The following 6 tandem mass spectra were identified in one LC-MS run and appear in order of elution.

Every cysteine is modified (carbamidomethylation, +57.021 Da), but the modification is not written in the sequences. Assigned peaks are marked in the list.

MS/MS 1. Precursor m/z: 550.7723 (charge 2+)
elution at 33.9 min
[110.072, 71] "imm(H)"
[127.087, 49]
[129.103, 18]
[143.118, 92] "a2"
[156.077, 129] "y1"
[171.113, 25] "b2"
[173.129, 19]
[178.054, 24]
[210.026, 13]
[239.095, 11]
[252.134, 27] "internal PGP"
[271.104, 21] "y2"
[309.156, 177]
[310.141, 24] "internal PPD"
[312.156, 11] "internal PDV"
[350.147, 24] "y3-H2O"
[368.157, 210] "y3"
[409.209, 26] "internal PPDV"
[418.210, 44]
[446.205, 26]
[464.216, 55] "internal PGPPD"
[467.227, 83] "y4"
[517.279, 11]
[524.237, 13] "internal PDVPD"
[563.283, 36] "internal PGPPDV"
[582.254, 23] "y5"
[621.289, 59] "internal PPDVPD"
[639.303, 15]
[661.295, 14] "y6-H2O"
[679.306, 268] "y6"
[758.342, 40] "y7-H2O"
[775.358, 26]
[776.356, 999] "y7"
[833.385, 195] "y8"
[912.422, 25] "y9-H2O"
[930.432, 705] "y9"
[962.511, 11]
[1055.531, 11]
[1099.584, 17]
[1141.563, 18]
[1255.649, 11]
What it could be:
1) GLPGPPDVPDH | almost certain
Error: +0.2 ppm | Protein match: Inter-alpha-trypsin inhibitor heavy chain H4 (ITIH4, Q14624) | Organism: Homo sapiens

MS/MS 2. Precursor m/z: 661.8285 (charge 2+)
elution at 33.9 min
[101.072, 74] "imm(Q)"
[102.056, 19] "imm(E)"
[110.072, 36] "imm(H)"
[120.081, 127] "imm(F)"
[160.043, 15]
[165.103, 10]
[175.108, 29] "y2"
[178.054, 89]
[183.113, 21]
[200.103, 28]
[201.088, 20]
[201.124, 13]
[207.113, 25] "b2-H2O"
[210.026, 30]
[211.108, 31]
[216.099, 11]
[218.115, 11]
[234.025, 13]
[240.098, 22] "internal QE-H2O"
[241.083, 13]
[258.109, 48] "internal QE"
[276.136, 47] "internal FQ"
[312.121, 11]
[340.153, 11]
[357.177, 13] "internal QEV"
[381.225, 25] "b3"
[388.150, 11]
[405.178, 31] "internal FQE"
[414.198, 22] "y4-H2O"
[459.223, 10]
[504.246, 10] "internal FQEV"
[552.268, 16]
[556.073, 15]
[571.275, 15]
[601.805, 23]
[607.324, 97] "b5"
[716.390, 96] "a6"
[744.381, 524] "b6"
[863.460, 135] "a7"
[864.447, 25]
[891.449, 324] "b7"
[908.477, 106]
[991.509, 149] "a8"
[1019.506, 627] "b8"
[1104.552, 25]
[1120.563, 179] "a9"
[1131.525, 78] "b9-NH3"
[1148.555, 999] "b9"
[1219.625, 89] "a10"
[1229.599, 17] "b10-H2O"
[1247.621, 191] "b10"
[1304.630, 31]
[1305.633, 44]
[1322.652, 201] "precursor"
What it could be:
1) [-17.0265]-QLRPEHFQEVG | highly likely
Error: +0.7 ppm | Protein match: Extracellular matrix protein 1 (ECM1, Q16610) | Organism: Homo sapiens

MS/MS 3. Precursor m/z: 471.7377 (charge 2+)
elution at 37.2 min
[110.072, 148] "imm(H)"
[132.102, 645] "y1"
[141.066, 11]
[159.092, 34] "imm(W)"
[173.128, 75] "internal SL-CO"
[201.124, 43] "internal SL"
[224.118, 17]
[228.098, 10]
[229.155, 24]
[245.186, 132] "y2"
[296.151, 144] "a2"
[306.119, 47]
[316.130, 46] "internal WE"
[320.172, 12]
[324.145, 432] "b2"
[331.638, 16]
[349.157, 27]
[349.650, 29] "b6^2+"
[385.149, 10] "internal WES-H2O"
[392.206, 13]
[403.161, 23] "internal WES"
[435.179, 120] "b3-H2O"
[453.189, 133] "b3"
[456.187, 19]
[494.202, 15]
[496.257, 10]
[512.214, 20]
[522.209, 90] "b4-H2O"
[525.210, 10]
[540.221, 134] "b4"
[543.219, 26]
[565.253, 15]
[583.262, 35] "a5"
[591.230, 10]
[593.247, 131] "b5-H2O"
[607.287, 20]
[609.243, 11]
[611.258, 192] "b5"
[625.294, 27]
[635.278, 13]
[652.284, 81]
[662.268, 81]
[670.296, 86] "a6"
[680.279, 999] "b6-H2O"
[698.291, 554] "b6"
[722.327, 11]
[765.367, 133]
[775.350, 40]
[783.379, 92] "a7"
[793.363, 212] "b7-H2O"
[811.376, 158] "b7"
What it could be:
1) HWESASLL | highly likely
Error: +0.2 ppm | Protein match: Complement C3 (C3, P01024) | Organism: Homo sapiens

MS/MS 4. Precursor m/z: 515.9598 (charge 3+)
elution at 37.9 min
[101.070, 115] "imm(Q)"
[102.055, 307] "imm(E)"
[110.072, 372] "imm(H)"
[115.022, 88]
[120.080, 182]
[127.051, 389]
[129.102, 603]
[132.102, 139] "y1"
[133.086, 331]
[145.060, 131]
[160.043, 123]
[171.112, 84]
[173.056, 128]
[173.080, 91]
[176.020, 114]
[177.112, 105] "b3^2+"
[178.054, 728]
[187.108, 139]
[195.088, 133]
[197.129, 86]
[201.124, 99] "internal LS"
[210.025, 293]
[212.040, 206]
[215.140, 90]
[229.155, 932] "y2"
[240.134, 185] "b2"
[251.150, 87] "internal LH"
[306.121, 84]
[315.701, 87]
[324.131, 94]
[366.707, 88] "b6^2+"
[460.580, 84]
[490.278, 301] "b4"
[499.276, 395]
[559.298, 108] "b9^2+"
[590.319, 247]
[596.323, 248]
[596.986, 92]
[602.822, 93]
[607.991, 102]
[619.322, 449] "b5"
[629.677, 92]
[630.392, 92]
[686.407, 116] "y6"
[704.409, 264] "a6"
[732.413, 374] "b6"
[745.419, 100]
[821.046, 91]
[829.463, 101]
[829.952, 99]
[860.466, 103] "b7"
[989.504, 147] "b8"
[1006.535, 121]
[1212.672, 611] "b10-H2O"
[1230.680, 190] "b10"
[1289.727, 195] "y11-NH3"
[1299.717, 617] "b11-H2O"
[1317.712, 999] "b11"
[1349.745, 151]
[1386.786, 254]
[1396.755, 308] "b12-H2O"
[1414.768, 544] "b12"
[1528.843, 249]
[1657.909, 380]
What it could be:
1) [-17.0265]-QKLHELQEKLSPL | almost certain
Error: +0.9 ppm | Protein match: Apolipoprotein A-I (APOA1, P02647) | Organism: Homo sapiens

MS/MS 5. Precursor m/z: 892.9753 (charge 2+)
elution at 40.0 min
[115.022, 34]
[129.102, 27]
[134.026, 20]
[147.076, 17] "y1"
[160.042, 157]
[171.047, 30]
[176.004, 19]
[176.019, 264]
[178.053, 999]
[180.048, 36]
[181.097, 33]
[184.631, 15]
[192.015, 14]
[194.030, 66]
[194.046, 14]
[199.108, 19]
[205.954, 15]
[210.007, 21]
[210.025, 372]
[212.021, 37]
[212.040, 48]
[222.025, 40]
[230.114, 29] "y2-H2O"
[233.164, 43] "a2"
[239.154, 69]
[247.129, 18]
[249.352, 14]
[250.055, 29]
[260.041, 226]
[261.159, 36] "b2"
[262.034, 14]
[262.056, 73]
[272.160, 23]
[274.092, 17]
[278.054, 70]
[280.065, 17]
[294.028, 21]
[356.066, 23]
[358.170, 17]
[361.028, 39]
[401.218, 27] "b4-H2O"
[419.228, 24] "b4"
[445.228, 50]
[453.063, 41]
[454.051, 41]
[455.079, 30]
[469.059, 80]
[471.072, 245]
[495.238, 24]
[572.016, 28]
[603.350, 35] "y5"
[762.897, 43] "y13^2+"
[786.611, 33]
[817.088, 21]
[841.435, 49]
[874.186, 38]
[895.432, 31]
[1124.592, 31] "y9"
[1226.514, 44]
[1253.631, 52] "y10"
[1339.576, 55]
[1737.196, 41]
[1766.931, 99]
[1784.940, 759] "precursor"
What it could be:
1) FLSALEEYTKKLNTQ | highly likely
Error: +0.2 ppm | Protein match: Apolipoprotein A-I (APOA1, P02647) | Organism: Homo sapiens

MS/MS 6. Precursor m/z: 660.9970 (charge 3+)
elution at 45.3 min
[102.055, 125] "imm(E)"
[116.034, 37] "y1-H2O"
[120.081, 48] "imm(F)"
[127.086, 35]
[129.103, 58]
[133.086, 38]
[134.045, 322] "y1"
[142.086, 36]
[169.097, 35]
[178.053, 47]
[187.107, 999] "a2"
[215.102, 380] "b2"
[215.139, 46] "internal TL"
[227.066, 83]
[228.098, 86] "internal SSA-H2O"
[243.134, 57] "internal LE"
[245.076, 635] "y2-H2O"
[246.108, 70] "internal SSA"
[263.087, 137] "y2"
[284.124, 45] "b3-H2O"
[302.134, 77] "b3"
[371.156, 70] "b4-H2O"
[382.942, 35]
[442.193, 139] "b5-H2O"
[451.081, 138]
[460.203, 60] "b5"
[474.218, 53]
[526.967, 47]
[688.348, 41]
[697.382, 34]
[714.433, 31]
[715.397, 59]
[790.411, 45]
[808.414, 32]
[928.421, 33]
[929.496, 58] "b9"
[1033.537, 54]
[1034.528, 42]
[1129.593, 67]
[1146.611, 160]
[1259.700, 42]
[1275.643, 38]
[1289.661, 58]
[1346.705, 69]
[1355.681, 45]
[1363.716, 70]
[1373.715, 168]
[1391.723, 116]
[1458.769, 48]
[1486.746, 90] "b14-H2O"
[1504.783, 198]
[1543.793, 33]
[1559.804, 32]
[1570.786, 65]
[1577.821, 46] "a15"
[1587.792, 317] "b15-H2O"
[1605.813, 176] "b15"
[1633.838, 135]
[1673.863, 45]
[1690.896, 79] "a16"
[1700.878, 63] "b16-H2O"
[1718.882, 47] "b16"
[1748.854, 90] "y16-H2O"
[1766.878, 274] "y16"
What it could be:
1) DVSSALDKLKEFGNTLED | highly likely
Error: +0.2 ppm | Protein match: Apolipoprotein C-I (APOC1, P02654) | Organism: Homo sapiens

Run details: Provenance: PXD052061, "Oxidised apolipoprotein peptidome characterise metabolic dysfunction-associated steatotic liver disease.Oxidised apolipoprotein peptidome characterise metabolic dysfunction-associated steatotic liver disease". The analysed material came from Homo sapiens. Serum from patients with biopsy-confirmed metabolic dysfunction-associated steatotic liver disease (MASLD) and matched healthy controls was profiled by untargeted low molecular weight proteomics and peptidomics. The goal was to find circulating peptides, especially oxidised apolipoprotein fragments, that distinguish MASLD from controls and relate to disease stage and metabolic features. Sample conditions: material: serum. No enzymatic digestion preceded the measurement of these peptides. The instrument used was Q Exactive.